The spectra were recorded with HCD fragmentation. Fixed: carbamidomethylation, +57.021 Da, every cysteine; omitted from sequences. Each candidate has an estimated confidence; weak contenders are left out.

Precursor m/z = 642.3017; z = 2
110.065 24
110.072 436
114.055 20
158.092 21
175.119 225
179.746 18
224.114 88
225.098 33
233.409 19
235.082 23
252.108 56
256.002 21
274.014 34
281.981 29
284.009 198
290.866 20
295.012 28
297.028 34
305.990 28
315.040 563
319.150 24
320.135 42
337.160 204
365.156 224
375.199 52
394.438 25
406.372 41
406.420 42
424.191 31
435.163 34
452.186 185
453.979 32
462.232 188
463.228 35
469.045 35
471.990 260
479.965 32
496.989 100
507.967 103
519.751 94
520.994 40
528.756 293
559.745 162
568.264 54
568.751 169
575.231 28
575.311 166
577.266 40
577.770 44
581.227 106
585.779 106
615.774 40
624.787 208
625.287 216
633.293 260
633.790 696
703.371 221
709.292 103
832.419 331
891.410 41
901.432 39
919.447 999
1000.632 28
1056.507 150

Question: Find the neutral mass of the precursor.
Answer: The m/z less the proton mass (1.00728), all multiplied by 2, is 1282.589 Da.

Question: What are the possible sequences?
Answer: (ac)-ANHSEQLSAER
Certainty: 0.99

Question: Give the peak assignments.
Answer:
mz,ion
110.072,Imm-H
114.055,b1
158.092,y1-NH3
175.119,y1
224.114,internal NH-CO
225.098,internal HS
252.108,internal NH
337.160,a3
365.156,b3
375.199,y3
424.191,a4
435.163,b4-NH3
452.186,b4
462.232,y4
519.751,y9-H2O^2+
528.756,y9^2+
575.311,y5
577.266,y10-NH3^2+
577.770,y10-NH3^2+ isotope
581.227,b5
585.779,y10^2+
633.293,parent-H2O^2+
633.790,parent-NH3^2+
703.371,y6
709.292,b6
832.419,y7
901.432,y8-H2O
919.447,y8
1056.507,y9